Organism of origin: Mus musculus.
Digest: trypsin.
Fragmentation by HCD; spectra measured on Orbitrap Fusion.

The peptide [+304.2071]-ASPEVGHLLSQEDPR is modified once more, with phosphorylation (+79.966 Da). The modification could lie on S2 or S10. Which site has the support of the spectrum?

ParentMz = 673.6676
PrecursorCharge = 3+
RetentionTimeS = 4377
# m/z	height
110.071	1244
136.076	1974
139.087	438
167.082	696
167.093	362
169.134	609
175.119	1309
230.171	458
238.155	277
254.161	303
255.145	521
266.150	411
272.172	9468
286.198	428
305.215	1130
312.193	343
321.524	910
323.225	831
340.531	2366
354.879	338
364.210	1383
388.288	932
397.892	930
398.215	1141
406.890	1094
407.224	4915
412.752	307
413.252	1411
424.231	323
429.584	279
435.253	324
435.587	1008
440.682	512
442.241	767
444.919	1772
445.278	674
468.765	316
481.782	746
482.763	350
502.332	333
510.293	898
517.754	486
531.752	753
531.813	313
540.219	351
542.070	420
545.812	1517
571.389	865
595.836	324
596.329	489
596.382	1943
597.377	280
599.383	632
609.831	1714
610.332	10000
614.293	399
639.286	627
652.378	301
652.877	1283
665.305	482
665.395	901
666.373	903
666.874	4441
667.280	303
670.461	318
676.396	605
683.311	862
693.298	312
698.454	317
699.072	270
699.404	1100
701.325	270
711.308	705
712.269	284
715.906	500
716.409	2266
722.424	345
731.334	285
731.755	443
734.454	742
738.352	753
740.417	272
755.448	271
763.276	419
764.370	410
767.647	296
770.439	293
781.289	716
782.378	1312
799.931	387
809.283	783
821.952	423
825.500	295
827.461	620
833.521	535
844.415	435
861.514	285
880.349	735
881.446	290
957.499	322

The modification is placed on S2, which gives [+304.2071]-AS[+79.9663]PEVGHLLSQEDPR. Checked against b7 2+ at 531.752, y7 at 844.415 and y8 at 957.499: S2 fits, no fit for S10.

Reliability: firm
Explained peaks:
110.07  immonium H
175.12  y1
254.16  y2-H2O
255.15  y2-NH3
272.17  y2
305.22  cleaved tag
445.28  b2-H3PO4
482.76  b7-H3PO4 2+
531.75  b7 2+
731.33  y6
770.44  b5-H3PO4
827.46  b6-H3PO4
844.42  y7
957.50  y8